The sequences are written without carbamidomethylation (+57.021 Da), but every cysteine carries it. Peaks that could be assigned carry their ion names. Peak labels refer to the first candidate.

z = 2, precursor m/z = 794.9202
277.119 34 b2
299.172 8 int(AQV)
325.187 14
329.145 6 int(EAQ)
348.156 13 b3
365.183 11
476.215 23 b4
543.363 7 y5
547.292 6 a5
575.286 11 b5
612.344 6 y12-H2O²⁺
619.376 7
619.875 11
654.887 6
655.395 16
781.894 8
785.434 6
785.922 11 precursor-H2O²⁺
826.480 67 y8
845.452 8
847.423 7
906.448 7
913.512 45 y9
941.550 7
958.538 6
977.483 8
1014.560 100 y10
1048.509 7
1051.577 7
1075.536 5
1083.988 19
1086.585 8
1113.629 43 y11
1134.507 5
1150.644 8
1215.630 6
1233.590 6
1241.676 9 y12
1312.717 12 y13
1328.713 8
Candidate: FEAQVTSPGEGVLVR [very high, 99%]
Mods: none
Elemental formula: C70H113N19O23
Calculated mass: 1587.8257 Da
Precursor mass error: +0.1 ppm
Share of listed intensity explained: 67%
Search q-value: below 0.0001
Species: Myxococcus xanthus
Precursor neutral mass: 1587.826 Da
Residues whose order the peaks leave open: F1-E2, P8-E10, G11-R15

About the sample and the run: The specimen is from Myxococcus xanthus DK 1622. Digestion was done with trypsin. Data were collected with HCD fragmentation on Orbitrap Exploris 480.